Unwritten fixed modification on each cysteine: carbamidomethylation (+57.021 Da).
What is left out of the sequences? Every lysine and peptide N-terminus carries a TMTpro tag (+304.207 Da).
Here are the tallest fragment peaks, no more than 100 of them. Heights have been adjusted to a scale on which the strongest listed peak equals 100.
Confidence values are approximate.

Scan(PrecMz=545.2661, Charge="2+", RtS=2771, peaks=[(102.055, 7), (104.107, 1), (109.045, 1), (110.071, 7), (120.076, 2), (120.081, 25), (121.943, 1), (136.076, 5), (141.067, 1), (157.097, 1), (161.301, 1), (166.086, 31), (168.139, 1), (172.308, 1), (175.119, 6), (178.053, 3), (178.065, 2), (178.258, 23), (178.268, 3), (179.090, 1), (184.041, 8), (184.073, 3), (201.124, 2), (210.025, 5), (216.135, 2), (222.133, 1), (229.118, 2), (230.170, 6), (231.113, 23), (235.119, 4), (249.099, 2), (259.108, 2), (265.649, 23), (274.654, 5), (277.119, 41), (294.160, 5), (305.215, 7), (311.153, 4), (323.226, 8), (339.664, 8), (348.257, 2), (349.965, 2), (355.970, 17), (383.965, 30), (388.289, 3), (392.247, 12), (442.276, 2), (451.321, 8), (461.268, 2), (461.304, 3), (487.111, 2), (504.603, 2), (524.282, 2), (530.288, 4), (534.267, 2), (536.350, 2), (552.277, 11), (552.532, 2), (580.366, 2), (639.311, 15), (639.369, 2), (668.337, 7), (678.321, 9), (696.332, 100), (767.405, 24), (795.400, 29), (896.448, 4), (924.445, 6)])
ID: SCSGVEF
ID confidence: 98%
Other candidates: none in contention
Monoisotopic mass: 1088.5133 Da; Precursor error: +4.0 ppm; Share of listed intensity explained: 57%; Bonds covered: 6 of 6; Measured neutral mass: 1088.518 Da; Termini: one end was not made by the enzyme; Order taken from the database: none
Annotation: 102.06 is Imm-E; 120.08 is Imm-F; 157.10 is int(GV); 166.09 is y1; 201.12 is int(VE-CO); 229.12 is int(VE); 277.12 is y2-H2O; 305.22 is cleaved tag; 392.25 is b1; 524.28 is a2; 534.27 is b2-H2O; 552.28 is b2; 639.31 is b3; 668.34 is a4; 678.32 is b4-H2O; 696.33 is b4; 767.41 is a5; 795.40 is b5; 896.45 is a6; 924.45 is b6

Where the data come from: The biological material was derived from Mus musculus. Sample details: material: heart. The sample was digested using trypsin. The mass spectrometer used was Orbitrap Fusion Lumos, with HCD as the fragmentation method.